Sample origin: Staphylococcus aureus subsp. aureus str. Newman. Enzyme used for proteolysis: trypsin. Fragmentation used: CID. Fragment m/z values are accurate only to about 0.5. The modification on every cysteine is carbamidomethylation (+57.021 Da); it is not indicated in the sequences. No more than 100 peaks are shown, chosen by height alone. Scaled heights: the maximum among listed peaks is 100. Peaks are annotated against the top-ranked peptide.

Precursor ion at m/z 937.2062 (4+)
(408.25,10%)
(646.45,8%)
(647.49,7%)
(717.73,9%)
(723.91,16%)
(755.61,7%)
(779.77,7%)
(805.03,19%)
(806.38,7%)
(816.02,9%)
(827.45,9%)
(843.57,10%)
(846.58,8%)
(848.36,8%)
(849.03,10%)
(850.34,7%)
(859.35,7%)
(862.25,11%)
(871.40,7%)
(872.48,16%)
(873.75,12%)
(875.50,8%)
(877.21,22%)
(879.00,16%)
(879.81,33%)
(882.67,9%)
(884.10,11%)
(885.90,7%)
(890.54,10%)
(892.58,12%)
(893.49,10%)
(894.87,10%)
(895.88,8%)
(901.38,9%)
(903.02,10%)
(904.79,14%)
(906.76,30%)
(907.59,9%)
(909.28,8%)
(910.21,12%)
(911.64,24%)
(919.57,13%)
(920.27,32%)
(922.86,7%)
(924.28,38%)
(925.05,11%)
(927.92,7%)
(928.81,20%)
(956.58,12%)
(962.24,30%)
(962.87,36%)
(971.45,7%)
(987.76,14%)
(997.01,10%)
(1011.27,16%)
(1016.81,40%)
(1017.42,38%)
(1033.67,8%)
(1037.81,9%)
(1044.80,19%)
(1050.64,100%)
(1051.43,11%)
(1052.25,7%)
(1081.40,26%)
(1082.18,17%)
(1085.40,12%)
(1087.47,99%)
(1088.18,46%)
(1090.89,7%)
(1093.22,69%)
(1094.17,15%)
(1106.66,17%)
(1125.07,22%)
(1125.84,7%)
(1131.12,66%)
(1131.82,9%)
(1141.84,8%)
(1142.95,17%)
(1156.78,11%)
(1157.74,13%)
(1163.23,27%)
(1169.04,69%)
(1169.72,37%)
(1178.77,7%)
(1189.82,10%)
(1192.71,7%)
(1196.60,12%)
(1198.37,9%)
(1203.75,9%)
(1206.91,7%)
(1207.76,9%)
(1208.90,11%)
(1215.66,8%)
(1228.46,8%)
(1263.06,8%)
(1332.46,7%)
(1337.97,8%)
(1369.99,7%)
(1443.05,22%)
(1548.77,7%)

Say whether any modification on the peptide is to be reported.
No reportable modification.

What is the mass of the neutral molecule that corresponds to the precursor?
(m/z − 1.00728) × 4 = 3744.796 Da.

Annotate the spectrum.
906.76 → y16 2+
1085.40 → y19 2+ +GHY
723.91 → y19 3+
1142.95 → y20 2+ +D
1206.91 → y21 2+ +K
1337.97 → y23 2+ +FD
1443.05 → y25 2+ +PI
962.24 → y25 3+
1016.81 → y26 3+ +Y
1050.64 → y27 3+ +T
1093.22 → y28 3+ +Q
1169.04 → y30 3+ +NL
862.25 → b8

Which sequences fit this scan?
1. NGANLQTYPIFDKDGHYTTDSLVEALQSYNKDK | secure, 98%

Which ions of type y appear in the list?
y16, y19, y20, y21, y23, y25, y26, y27, y28 and y30.

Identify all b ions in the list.
b8.

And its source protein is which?
Aspartate transaminase (NWMN_1871, A0A0H3K9C1), residues 156 to 188.

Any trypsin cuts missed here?
Cleavage was missed after K13 and K31, for a total of 2.